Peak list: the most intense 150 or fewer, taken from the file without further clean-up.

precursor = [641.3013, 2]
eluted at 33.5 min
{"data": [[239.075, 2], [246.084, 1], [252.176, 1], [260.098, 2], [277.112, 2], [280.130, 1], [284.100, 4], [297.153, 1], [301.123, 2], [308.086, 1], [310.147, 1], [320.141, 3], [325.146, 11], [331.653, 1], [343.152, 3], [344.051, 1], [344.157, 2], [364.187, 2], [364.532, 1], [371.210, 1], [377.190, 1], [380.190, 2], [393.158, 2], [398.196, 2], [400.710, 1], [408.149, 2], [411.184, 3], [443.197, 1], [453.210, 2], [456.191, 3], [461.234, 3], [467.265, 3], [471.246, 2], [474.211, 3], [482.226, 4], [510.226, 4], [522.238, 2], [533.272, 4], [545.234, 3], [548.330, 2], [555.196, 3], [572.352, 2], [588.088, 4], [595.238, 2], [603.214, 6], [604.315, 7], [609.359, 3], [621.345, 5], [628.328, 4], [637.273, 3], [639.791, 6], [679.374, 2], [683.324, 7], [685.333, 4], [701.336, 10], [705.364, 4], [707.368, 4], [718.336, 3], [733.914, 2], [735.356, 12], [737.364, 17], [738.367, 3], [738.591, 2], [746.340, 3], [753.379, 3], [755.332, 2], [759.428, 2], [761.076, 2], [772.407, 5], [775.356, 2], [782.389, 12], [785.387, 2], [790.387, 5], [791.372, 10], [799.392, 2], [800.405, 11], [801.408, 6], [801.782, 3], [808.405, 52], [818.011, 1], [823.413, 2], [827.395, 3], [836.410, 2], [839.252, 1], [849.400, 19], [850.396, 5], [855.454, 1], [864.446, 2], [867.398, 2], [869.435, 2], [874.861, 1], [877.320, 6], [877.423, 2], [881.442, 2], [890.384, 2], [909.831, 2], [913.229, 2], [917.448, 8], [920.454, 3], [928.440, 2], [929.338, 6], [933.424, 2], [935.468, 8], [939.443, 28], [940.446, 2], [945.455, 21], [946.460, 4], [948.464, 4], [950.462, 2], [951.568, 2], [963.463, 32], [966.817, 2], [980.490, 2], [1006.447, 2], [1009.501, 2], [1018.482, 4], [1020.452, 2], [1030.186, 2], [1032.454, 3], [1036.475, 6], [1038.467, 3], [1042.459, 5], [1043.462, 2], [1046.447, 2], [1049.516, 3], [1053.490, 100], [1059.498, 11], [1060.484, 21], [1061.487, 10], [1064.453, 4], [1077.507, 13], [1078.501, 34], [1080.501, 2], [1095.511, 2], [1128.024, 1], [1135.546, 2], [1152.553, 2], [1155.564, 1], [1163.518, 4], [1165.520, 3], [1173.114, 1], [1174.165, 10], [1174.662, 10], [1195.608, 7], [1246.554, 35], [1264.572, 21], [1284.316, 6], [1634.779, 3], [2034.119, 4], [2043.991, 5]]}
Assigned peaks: 246.084 is int NM | 301.123 is y2-H2O | 325.146 is b3-H2O | 400.710 is b7++ | 456.191 is b4-H2O | 533.272 is int RVYN | 545.234 is b5 | 683.324 is b6-H2O | 701.336 is b6 | 737.364 is y5 | 738.367 is y5 iso1 | 772.407 is a7 | 782.389 is b7-H2O | 791.372 is y6-NH3 | 800.405 is b7 | 801.408 is b7 iso1 | 808.405 is y6 | 935.468 is a8 | 939.443 is y7 | 940.446 is y7 iso1 | 945.455 is b8-H2O | 946.460 is b8-H2O iso1 | 963.463 is b8 | 1049.516 is a9 | 1053.490 is y8 | 1059.498 is b9-H2O | 1060.484 is b9-NH3 | 1061.487 is b9-NH3 iso1 | 1077.507 is b9 | 1152.553 is y9
Candidate: EVNMARVYNW
Reliability: 99%
Mods: none; Precursor mass error: -7.1 ppm; Intensity explained: 47%; Bond coverage: 9 of 9; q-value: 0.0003; Protein's organism: Homo sapiens; Measured neutral mass: 1280.588 Da; Order not fixed by the main ion series: none

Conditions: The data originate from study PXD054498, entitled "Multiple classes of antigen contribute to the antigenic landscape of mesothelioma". Source organism: Homo sapiens. The workflow contained no protease digestion step. Instrument | Bruker Daltonics timsTOF series.